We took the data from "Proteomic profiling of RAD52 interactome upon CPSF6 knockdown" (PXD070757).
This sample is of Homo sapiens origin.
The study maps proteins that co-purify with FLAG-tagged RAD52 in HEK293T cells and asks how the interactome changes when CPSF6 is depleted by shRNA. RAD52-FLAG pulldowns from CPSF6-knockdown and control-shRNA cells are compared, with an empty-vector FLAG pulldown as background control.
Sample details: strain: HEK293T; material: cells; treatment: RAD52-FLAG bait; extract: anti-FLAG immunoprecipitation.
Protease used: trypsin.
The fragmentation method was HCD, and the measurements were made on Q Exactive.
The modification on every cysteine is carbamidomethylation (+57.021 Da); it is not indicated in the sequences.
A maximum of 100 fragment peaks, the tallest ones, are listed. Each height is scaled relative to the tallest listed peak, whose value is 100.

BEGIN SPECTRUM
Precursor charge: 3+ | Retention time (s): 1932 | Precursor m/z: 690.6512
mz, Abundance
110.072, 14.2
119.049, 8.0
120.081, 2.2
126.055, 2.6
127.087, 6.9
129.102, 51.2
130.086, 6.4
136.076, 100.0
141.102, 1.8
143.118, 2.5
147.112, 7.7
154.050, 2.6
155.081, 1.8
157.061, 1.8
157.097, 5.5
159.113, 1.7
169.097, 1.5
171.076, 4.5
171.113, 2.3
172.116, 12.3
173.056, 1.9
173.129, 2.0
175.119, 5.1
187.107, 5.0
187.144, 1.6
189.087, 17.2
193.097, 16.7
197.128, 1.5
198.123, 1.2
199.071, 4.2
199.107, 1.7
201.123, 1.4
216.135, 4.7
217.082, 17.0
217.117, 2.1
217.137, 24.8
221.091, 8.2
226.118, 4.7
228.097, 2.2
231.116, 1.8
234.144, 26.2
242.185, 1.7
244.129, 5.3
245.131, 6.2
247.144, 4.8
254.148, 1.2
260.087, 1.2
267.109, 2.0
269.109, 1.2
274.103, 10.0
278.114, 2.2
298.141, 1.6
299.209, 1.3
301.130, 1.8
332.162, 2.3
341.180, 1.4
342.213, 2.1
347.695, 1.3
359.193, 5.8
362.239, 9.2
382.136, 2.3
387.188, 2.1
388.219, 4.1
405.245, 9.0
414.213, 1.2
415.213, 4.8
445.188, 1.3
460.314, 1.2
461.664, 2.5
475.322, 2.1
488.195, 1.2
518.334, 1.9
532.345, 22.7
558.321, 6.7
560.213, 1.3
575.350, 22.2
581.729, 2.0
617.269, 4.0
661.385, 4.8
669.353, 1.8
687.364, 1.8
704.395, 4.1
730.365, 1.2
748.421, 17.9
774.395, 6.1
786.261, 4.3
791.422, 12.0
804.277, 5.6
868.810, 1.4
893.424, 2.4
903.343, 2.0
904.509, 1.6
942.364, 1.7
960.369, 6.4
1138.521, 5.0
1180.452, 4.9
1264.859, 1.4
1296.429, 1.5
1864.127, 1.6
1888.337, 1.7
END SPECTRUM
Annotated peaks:
- 147.112: y1 +K
- 234.144: y2 +S
- 405.245: y3 +K(+43.01)
- 518.334: y4 +L
- 575.350: y5 +G
- 704.395: y6 +E
- 791.422: y7 +S
- 173.056: b2 +DG
- 260.087: b3 +S
- 560.213: b5 +YH
- 804.277: b7 +ED
- 903.343: b8 +V
- 960.369: b9 +G
- 1180.452: b11 +YG
- 129.102: y1-18
- 130.086: y1-17
- 216.135: y2-18
- 217.117: y2-17
- 388.219: y3-17
- 558.321: y5-17
- 687.364: y6-17
- 774.395: y7-17
- 786.261: b7-18
- 942.364: b9-18
- 581.729: b11-18^2
- 143.118: int GL-28
- 157.097: int VG
- 159.113: int VS-28
- 169.097: int VS-18
- 171.113: int GL
- 187.107: int VS
- 189.087: int SE-28
- 193.097: int GY-28
- 199.071: int SE-18
- 217.082: int SE
- 221.091: int GY
- 226.118: int GVS-18
- 244.129: int GVS
- 267.109: int HE
- 274.103: int SEG
- 278.114: int GYG
- 301.130: int YH
- 342.213: int GLK(+43.01)
- 382.136: int HED
- 387.188: int SEGL
- 110.072: imm H
- 136.076: imm Y
Top hit: DGSYHEDVGYGVSEGLK(+43.01)SK 0.90
Formula: C88H132N24O34; Theoretical neutral mass: 2068.9338 Da; Explained intensity: 67%; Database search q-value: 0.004; Organism: Homo sapiens; Observed mass: 2068.932 Da; Order taken from the database: D1-G2, Y4-H5, E6-D7, Y10-G11